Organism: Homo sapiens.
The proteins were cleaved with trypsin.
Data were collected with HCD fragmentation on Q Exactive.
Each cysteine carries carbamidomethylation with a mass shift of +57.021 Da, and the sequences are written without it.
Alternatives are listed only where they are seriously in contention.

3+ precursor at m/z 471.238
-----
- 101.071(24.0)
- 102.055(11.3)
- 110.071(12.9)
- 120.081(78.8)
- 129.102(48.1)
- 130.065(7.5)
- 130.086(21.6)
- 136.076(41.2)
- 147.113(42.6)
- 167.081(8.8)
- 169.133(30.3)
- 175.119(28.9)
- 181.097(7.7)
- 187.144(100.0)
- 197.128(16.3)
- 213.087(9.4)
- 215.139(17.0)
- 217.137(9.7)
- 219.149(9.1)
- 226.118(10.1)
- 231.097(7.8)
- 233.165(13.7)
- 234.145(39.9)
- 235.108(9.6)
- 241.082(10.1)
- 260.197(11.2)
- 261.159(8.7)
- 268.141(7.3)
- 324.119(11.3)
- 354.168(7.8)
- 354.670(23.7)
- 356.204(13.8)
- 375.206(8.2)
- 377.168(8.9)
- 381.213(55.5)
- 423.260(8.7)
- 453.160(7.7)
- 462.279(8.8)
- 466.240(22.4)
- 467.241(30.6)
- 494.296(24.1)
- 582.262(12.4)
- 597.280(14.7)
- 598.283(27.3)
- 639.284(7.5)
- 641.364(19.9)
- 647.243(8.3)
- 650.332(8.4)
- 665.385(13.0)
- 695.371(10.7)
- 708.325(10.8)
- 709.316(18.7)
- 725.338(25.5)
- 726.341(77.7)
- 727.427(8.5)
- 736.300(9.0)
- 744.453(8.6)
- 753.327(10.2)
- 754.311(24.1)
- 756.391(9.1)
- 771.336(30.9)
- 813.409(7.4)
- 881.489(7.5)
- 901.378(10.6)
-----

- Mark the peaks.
  101.071 a1, 120.081 imm F, 129.102 y1-H2O, 130.086 y1-NH3, 147.113 y1, 234.145 y2, 268.141 b2-NH3, 356.204 b3, 377.168 b7-H2O++, 381.213 y3, 494.296 y4, 582.262 b5-NH3, 639.284 b6-NH3, 641.364 y5, 753.327 b7-H2O, 754.311 b7-NH3, 756.391 y6, 771.336 b7, 813.409 y7, 901.378 b8-NH3

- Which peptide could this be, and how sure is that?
  QRAQDGDFIFSK
Reliability: 99%